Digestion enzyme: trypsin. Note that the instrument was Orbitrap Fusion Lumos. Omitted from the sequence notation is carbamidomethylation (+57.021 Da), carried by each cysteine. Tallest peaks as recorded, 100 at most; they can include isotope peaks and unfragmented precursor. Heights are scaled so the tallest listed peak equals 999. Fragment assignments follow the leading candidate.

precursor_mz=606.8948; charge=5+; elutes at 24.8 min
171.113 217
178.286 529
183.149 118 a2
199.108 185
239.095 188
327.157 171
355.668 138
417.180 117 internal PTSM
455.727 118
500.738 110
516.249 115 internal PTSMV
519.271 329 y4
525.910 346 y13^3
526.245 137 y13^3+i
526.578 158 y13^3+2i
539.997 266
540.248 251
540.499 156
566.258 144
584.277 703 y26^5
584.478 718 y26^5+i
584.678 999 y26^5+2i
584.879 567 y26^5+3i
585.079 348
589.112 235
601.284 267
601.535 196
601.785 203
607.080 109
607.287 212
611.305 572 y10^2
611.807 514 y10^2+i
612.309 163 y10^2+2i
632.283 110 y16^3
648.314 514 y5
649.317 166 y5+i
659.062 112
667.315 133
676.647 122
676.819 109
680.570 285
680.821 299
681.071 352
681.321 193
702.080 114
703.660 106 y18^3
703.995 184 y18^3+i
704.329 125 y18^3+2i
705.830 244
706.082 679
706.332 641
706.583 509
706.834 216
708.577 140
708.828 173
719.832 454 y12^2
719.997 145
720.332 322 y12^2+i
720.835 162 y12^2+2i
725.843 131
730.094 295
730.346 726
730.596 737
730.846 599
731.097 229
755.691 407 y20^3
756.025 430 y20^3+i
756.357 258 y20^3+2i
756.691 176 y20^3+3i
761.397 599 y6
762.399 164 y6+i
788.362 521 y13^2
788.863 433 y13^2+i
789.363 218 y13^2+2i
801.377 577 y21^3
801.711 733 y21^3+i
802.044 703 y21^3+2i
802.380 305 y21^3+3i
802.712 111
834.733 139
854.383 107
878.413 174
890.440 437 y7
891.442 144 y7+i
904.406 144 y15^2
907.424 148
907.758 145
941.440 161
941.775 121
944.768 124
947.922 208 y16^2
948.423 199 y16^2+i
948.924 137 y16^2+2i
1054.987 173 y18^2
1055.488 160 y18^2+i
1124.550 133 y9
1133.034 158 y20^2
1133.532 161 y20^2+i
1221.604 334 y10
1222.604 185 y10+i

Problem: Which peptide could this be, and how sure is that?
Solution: IPTSMVHGVTLSTMHGCPPHEIEAICR [0.99]